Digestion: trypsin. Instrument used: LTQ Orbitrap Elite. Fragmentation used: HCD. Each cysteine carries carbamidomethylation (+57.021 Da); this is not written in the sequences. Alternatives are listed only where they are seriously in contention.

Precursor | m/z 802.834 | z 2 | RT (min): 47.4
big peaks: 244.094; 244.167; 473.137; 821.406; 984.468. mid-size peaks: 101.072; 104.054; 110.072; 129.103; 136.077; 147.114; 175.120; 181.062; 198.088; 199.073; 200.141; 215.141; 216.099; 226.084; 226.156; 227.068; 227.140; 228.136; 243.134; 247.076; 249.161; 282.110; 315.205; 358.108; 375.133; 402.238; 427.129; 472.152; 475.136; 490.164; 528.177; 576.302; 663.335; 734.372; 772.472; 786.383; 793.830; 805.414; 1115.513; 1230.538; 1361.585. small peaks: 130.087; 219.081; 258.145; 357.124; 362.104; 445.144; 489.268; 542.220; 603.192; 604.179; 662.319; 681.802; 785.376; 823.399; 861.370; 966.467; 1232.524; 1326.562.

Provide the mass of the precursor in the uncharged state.
1603.653 Da, found by subtracting 1.00728 from the m/z and multiplying the difference by 2.

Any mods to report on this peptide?
No, nothing to report.

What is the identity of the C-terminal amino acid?
Lysine, i.e. K.

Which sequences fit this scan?
QDMDMYSASSSSAPK (very strong)

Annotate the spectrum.
473.137 = b4-NH3; 244.167 = y2; 821.406 = y9; 244.094 = b2; 984.468 = y10; 136.077 = imm(Y); 129.103 = y1-H2O; 104.054 = imm(M); 663.335 = y7; 472.152 = b4-H2O; 147.114 = y1; 734.372 = y8; 226.084 = b2-H2O; 358.108 = b3-NH3; 247.076 = int(DM); 101.072 = a1; 793.830 = precursor-H2O²⁺; 216.099 = a2; 1230.538 = y12; 1115.513 = y11; 227.068 = b2-NH3; 315.205 = y3; 226.156 = y2-H2O; 490.164 = b4; 1361.585 = y13; 375.133 = b3; 576.302 = y6; 227.140 = y2-NH3; 402.238 = y4; 489.268 = y5; 130.087 = y1-NH3; 362.104 = int(DMD); 604.179 = b5-NH3; 219.081 = int(DM-CO); 603.192 = b5-H2O; 966.467 = y10-H2O; 357.124 = b3-H2O

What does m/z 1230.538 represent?
The annotation at m/z 1230.538 is y12, which stands for the last 12 residues (DMYSASSSSAPK), charge 1+.

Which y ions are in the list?
y1, y2, y3, y4, y5, y6, y7, y8, y9, y10, y11, y12 and y13.